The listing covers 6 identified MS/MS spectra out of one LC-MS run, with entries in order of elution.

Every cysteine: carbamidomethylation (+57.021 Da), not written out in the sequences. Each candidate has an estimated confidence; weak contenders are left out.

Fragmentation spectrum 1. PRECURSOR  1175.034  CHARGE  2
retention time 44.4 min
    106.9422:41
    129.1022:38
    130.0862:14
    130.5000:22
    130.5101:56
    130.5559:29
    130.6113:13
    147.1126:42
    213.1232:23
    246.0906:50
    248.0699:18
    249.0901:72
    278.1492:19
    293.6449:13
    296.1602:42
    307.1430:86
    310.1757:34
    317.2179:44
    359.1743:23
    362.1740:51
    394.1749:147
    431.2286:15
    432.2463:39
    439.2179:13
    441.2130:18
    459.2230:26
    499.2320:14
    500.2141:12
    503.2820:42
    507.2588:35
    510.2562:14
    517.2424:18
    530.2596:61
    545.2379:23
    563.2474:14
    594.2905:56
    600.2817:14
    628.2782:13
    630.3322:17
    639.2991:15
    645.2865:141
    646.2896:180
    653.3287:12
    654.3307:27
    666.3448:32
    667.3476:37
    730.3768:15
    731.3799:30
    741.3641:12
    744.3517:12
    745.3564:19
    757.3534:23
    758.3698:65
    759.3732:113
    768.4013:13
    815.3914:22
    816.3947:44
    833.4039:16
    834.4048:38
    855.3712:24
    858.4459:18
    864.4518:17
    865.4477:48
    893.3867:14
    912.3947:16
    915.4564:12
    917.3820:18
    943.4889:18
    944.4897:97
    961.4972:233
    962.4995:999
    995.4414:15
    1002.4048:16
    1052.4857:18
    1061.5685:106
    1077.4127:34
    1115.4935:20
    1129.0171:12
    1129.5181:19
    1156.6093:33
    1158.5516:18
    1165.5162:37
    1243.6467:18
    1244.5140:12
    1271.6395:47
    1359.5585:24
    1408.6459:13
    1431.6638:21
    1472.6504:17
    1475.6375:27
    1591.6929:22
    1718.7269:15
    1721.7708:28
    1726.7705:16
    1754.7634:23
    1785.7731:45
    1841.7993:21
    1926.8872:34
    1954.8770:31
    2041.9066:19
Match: MNLSAIQDREICCYSISCK isolated at M+1
Match confidence: 99%
Elemental formula: C95H158N28O33S4; Calculated mass: 2347.0429 Da; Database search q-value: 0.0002; Order not fixed by the main ion series: M1-N2, S4-A5, Q7-D8, R9-E10
Fragment assignments:
y_1-H2O	129.1022
y_1-NH3	130.0862
y_1	147.1126
b_2	246.0906
y_2	307.1430
b_3	359.1743
y_3	394.1749
b_5-H2O	499.2320
b_5-NH3	500.2141
y_4	507.2588
b_5	517.2424
y_5	594.2905
b_6	630.3322
b_7-NH3	741.3641
y_6	757.3534
b_15-H2O²⁺	912.3947
y_7	917.3820
y_16²⁺	995.4414
y_8	1077.4127
b_10	1158.5516
precursor-H2O²⁺	1165.5162
a_11	1243.6467
b_11	1271.6395
b_12	1431.6638
y_11	1475.6375
b_13	1591.6929
y_13	1718.7269
a_14	1726.7705
b_14	1754.7634
b_15	1841.7993
a_16	1926.8872
b_16	1954.8770
b_17	2041.9066

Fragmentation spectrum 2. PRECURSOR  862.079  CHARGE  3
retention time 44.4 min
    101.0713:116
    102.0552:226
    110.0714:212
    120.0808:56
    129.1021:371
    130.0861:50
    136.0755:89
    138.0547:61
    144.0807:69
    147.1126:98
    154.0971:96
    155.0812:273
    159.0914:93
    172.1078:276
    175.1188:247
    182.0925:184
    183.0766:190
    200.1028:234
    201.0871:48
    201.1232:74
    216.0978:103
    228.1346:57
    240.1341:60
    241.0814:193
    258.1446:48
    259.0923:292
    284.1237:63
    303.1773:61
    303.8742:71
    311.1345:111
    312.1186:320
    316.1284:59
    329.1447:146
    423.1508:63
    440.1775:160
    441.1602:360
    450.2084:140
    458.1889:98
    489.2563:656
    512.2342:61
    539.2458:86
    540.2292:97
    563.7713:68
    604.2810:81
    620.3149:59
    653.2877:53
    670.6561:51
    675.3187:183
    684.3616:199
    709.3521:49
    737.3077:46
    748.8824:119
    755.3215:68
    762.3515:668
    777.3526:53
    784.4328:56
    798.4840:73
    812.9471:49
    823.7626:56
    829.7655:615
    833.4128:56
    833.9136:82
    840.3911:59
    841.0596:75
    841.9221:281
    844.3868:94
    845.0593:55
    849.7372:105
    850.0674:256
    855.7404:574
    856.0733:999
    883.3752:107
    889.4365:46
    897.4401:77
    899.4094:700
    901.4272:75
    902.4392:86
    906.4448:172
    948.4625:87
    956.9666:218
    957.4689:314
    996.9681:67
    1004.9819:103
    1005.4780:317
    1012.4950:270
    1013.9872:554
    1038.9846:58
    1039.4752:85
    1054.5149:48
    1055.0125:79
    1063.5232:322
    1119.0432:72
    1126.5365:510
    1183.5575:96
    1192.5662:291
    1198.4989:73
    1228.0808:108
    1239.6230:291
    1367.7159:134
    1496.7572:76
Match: QAEEVNTEWEKLNLHSADWQR isolated at M+1
Match confidence: 99%
Elemental formula: C112H167N33O38; Calculated mass: 2582.2150 Da; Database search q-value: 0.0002; Order not fixed by the main ion series: none
Fragment assignments:
a_1	101.0713
imm E	102.0552
imm H	110.0714
imm W	159.0914
a_2	172.1078
y_1	175.1188
b_2-H2O	182.0925
b_2-NH3	183.0766
b_2	200.1028
internal AE	201.0871
internal NT	216.0978
internal LN	228.1346
internal EK-H2O	240.1341
internal EE-H2O	241.0814
internal EK	258.1446
internal EE	259.0923
y_2	303.1773
b_3-H2O	311.1345
b_3-NH3	312.1186
internal EW	316.1284
b_3	329.1447
b_4-H2O	440.1775
b_4-NH3	441.1602
y_7²⁺	450.2084
b_4	458.1889
y_3	489.2563
b_5-H2O	539.2458
b_5-NH3	540.2292
y_9²⁺	563.7713
y_4	604.2810
y_10²⁺	620.3149
b_6-H2O	653.2877
y_5	675.3187
y_11²⁺	684.3616
y_12²⁺	748.8824
b_7-NH3	755.3215
y_6	762.3515
y_13-NH3²⁺	833.4128
b_14-H2O²⁺	833.9136
y_13²⁺	841.9221
precursor-H2O³⁺	855.7404
precursor-NH3³⁺	856.0733
b_8-H2O	883.3752
y_14-H2O²⁺	897.4401
y_7	899.4094
b_15-H2O²⁺	902.4392
y_14²⁺	906.4448
y_15-NH3²⁺	948.4625
y_15²⁺	956.9666
y_15²⁺ M+1	957.4689
y_16-H2O²⁺	1004.9819
y_16-NH3²⁺	1005.4780
y_8	1012.4950
y_16²⁺	1013.9872
b_18-H2O²⁺	1038.9846
b_18-NH3²⁺	1039.4752
y_17-H2O²⁺	1054.5149
y_17-NH3²⁺	1055.0125
y_17²⁺	1063.5232
y_18-H2O²⁺	1119.0432
y_9	1126.5365
y_19-H2O²⁺	1183.5575
y_19²⁺	1192.5662
b_10-H2O	1198.4989
y_20²⁺	1228.0808
y_10	1239.6230
y_11	1367.7159
y_12	1496.7572

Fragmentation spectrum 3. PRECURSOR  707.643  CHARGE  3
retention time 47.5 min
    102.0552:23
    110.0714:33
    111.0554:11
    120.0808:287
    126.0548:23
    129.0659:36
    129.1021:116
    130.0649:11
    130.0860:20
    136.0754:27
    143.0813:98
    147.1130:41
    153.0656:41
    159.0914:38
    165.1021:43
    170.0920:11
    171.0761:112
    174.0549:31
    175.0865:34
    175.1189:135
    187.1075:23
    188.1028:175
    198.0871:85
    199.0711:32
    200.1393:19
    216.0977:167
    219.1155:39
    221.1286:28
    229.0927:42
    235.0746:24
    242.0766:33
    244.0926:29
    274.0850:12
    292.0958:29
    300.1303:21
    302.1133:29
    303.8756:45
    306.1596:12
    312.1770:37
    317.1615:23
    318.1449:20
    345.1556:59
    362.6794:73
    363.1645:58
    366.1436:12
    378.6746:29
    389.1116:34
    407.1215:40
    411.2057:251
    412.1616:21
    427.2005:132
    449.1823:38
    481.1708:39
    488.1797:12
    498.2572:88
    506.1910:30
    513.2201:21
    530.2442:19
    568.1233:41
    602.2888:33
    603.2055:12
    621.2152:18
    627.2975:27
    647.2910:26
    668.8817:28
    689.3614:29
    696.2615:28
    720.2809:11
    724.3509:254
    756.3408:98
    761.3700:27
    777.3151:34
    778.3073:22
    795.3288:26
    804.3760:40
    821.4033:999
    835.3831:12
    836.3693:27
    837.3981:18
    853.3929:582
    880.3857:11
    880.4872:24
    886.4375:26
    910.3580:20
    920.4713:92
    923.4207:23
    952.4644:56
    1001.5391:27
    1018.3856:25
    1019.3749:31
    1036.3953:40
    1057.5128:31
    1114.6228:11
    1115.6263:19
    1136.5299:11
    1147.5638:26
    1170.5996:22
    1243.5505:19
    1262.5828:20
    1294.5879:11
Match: NTFW[+31.9898]DVDGSM[+15.9949]VPPEWHR
Match confidence: 85%
Elemental formula: C94H129N25O30S; Calculated mass: 2119.9058 Da; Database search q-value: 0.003; Order not fixed by the main ion series: N1-T2, W4-D5, G8-M10
Fragment assignments:
imm E	102.0552
imm H	110.0714
imm F	120.0808
imm W	159.0914
y_1	175.1189
a_2	188.1028
b_2-H2O	198.0871
b_2-NH3	199.0711
b_2	216.0977
internal SM[+15.9949]	235.0746
internal GSM[+15.9949]-H2O	274.0850
internal GSM[+15.9949]	292.0958
y_2	312.1770
b_3-H2O	345.1556
y_5²⁺	362.6794
b_3	363.1645
internal FW[+31.9898]	366.1436
internal DGSM[+15.9949]	407.1215
y_6²⁺	411.2057
internal FW[+31.9898]D	481.1708
y_3	498.2572
y_4	627.2975
internal PPEWH	647.2910
b_5	696.2615
y_5	724.3509
b_6-H2O	777.3151
b_6-NH3	778.3073
b_6	795.3288
y_6-NH3	804.3760
y_6	821.4033
b_7	910.3580
y_7	920.4713
b_9-H2O	1036.3953
y_9-H2O	1136.5299
y_10-CH4SO	1147.5638
y_11-CH4SO	1262.5828

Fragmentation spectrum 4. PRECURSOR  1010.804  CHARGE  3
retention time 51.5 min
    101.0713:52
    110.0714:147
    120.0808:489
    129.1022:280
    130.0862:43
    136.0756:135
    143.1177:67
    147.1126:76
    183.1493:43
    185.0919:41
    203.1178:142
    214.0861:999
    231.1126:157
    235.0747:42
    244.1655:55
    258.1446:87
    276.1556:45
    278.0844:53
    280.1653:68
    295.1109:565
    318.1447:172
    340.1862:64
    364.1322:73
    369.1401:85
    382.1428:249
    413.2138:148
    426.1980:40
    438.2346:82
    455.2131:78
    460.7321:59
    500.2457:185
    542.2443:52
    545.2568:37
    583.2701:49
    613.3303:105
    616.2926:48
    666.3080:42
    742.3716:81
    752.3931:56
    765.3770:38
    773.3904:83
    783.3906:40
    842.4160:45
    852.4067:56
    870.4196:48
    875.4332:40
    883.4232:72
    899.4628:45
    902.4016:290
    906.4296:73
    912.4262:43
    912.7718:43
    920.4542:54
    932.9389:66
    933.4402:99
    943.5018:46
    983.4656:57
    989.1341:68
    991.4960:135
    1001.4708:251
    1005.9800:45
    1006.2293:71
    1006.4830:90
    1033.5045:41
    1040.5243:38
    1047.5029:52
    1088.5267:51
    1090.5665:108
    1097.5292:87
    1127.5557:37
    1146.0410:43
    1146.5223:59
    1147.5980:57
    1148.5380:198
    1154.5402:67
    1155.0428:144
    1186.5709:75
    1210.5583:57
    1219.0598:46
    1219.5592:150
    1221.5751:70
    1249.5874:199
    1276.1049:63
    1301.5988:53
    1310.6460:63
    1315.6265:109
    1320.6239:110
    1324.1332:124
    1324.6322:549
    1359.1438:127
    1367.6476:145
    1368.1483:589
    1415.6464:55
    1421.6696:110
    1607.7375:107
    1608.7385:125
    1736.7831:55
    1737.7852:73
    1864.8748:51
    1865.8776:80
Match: FM[+15.9949]SPLEDQTVKEGETATFVCELSHEK isolated at M+2
Match confidence: 99%
Elemental formula: C130H202N32O47S2; Calculated mass: 3027.3842 Da; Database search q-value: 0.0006; Order not fixed by the main ion series: F1-M2, P4-L5, D7-V10, G13-E14
Fragment assignments:
imm Q	101.0713
imm H	110.0714
imm F	120.0808
y_1-H2O	129.1022
y_1-NH3	130.0862
y_1	147.1126
internal SP	185.0919
b_2-CH4SO	231.1126
internal M[+15.9949]S	235.0747
y_2-H2O	258.1446
y_2	276.1556
b_2	295.1109
b_3-CH4SO	318.1447
internal PLE	340.1862
b_3-H2O	364.1322
b_3	382.1428
y_3	413.2138
internal PLED	455.2131
y_4	500.2457
internal PLEDQ	583.2701
y_5	613.3303
y_10-H2O²⁺	616.2926
y_6	742.3716
y_7	902.4016
y_16²⁺	932.9389
y_16²⁺ M+1	933.4402
y_8-H2O	983.4656
y_8	1001.4708
b_10-H2O	1146.5223
y_9	1148.5380
y_20²⁺	1154.5402
y_20²⁺ M+1	1155.0428
y_21-NH3²⁺	1210.5583
y_21²⁺	1219.0598
y_21²⁺ M+1	1219.5592
y_10	1249.5874
y_23-NH3²⁺	1315.6265
y_11	1320.6239
y_23²⁺	1324.1332
y_23²⁺ M+1	1324.6322
y_24-NH3²⁺	1359.1438
y_24²⁺	1367.6476
y_24²⁺ M+1	1368.1483
b_12	1421.6696
b_14	1607.7375
b_14 M+1	1608.7385
y_15	1736.7831
y_15 M+1	1737.7852
y_16	1864.8748
y_16 M+1	1865.8776

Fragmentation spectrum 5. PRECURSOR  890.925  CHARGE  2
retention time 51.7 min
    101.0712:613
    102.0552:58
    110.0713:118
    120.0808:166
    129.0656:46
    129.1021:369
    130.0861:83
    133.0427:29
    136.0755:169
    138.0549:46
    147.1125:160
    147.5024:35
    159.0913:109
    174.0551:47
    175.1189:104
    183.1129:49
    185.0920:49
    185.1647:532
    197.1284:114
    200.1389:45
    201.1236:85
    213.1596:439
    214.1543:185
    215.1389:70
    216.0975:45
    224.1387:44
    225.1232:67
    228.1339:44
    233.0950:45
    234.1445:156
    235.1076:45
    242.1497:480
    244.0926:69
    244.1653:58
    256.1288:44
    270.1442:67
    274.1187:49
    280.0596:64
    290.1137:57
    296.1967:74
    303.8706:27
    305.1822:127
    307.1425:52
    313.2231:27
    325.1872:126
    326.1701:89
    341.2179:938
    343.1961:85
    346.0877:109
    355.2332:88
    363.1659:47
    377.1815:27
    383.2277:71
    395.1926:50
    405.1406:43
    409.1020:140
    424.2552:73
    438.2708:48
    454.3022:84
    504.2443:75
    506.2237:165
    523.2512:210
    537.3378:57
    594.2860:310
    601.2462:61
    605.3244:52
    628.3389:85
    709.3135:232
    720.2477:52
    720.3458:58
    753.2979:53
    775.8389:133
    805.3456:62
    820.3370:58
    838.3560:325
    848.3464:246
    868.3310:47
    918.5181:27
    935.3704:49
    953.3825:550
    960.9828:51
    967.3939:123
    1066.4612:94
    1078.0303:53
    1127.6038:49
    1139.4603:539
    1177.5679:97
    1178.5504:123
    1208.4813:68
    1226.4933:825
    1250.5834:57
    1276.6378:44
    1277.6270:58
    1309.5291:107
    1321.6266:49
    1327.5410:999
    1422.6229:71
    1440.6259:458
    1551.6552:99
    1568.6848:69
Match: VLQLTSWDEDAW[+31.9898]ASK
Match confidence: 90%
Elemental formula: C79H117N19O28; Calculated mass: 1779.8315 Da; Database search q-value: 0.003; Order not fixed by the main ion series: V1-L2
Fragment assignments:
imm Q	101.0712
imm E	102.0552
y_1-H2O	129.1021
y_1-NH3	130.0861
y_1	147.1125
imm W	159.0913
a_2	185.1647
internal LT-H2O	197.1284
b_2	213.1596
internal LQ-CO	214.1543
internal LT	215.1389
y_2	234.1445
internal LQ	242.1497
internal SW	274.1187
internal AW[+31.9898]	290.1137
y_3	305.1822
a_3	313.2231
internal QLT-H2O	325.1872
b_3	341.2179
internal QLT	343.1961
internal LQL	355.2332
internal DAW[+31.9898]	405.1406
b_4	454.3022
y_4-NH3	506.2237
y_4	523.2512
b_5-H2O	537.3378
y_5	594.2860
y_6	709.3135
y_13-H2O²⁺	775.8389
y_7	838.3560
y_8-H2O	935.3704
y_8	953.3825
y_9	1139.4603
y_10-H2O	1208.4813
y_10	1226.4933
y_11-H2O	1309.5291
y_11	1327.5410
y_12-H2O	1422.6229
y_12	1440.6259
y_13-NH3	1551.6552
y_13	1568.6848

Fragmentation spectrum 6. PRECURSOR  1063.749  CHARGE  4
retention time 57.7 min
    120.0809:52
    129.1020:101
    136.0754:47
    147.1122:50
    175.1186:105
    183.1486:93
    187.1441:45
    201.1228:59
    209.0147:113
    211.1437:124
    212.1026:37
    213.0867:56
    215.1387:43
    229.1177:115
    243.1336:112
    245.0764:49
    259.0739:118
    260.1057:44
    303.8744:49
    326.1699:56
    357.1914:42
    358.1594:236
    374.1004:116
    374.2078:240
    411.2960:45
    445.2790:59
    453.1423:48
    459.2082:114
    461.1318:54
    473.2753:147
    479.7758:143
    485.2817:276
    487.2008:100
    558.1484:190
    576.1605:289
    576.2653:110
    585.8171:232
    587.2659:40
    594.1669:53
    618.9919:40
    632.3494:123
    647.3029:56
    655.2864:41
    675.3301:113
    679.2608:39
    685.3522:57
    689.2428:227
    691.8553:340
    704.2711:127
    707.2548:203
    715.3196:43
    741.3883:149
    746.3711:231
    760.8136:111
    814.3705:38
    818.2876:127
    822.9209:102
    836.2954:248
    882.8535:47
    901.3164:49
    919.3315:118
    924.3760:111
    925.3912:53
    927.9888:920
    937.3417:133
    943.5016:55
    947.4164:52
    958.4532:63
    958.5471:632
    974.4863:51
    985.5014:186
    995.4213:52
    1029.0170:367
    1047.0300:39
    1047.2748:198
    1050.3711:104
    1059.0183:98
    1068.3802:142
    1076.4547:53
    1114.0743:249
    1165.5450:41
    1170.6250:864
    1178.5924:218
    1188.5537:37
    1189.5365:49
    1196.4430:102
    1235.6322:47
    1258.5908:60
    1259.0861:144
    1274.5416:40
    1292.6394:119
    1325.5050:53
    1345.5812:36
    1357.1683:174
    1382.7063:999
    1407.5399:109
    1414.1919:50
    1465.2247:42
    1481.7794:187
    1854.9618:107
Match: EM[+15.9949]DSDIETMQQTIEDLEVASDPLYVPDPDPTKFPVNR isolated at M+1
Match confidence: 99%
Elemental formula: C183H284N44O68S2; Calculated mass: 4249.9559 Da; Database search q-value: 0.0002; Order not fixed by the main ion series: E1-D5, Q11-I13, D15-L16, V18-A19, P22-L23, P26-D27, P28-D29, P30-K32, P34-N36
Fragment assignments:
imm F	120.0809
imm Y	136.0754
y_1	175.1186
internal PL-CO	183.1486
internal TI-CO	187.1441
internal DI-CO	201.1228
internal PL	211.1437
b_2-CH4SO	213.0867
internal TI	215.1387
internal DI	229.1177
internal IE	243.1336
internal ED	245.0764
b_2-H2O	259.0739
internal MQ	260.1057
internal DPL	326.1699
internal DIE	358.1594
b_3-H2O	374.1004
internal PLY	374.2078
internal DIET	459.2082
b_4-H2O	461.1318
internal PLYV	473.2753
y_8²⁺	479.7758
y_4	485.2817
internal EDLE	487.2008
b_5-H2O	576.1605
y_10²⁺	585.8171
b_5	594.1669
y_16³⁺	618.9919
y_5	632.3494
a_6	679.2608
internal PLYVPD	685.3522
b_6-H2O	689.2428
y_12²⁺	691.8553
b_6	707.2548
y_13²⁺	741.3883
b_7-H2O	818.2876
y_14²⁺	822.9209
b_7	836.2954
b_8-H2O	919.3315
y_16²⁺	927.9888
b_8	937.3417
y_8	958.5471
y_17²⁺	985.5014
y_18²⁺	1029.0170
b_9-H2O	1050.3711
b_9	1068.3802
y_20²⁺	1114.0743
y_10	1170.6250
y_21²⁺	1178.5924
b_10	1196.4430
y_23²⁺	1292.6394
y_24²⁺	1357.1683
y_12	1382.7063
b_12-H2O	1407.5399
y_13	1481.7794
y_16	1854.9618

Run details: The sample analysed here came from Homo sapiens. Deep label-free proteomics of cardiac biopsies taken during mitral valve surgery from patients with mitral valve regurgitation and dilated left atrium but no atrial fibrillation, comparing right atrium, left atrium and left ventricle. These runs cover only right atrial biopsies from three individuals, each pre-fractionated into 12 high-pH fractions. Sample details: material: right atrium biopsy; clinical group: mitral valve regurgitation; fraction: 10. The proteins underwent trypsin digestion. Data were collected with HCD fragmentation on Q Exactive.